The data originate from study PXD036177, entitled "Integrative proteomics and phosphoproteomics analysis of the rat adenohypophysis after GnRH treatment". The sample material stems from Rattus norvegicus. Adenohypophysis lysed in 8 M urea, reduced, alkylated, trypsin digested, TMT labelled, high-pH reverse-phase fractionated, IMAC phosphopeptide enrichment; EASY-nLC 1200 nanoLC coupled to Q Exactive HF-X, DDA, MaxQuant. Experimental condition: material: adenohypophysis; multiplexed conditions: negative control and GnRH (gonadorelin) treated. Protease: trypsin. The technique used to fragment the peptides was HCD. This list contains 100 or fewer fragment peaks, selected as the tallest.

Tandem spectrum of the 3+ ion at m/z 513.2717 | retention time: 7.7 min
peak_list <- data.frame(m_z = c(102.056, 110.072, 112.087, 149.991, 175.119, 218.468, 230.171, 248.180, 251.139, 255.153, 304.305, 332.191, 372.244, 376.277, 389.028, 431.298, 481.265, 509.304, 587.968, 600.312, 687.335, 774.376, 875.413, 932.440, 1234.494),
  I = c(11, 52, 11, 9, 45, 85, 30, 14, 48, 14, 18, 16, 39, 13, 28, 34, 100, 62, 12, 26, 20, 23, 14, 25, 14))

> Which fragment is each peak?
imm H (110.072); imm R-NH3 (112.087); whole tag (230.171); b3++ (255.153); b5++ (332.191); b2 (372.244); b3 (509.304); y6 (600.312); y7 (687.335); y8 (774.376); y9 (875.413); y10 (932.440)

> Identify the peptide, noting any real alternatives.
{"(tmt)-AAHPGTSSPSRPGS": "99%"}